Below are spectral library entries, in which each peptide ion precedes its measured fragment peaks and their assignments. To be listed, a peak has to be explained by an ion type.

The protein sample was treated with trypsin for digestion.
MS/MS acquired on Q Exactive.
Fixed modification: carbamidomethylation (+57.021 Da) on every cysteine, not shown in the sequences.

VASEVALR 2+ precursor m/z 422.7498
143.117 51 a2
171.112 34 b2
175.118 41 y1
217.080 5 internal SE
288.202 6 y2
359.239 28 y3
458.306 40 y4
587.348 10 y5
674.381 100 y6
745.417 44 y7
Confidence in the match: 99%

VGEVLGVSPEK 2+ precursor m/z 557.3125
147.112 7 y1
157.096 26 b2
286.138 100 b3
373.206 39 y3
460.239 27 y4
616.325 95 y6
729.411 67 y7
828.481 6 y8
1014.539 28 y10
Confidence in the match: 99%

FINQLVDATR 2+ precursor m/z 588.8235
175.118 17 y1
228.133 11 internal IN
233.163 100 a2
243.107 24 internal NQ
261.158 23 b2
347.202 25 y3
356.191 11 internal INQ
462.228 37 y4
561.296 77 y5
674.379 54 y6
802.433 19 y7
899.450 11 y8-NH3
916.480 100 y8
Confidence in the match: 99%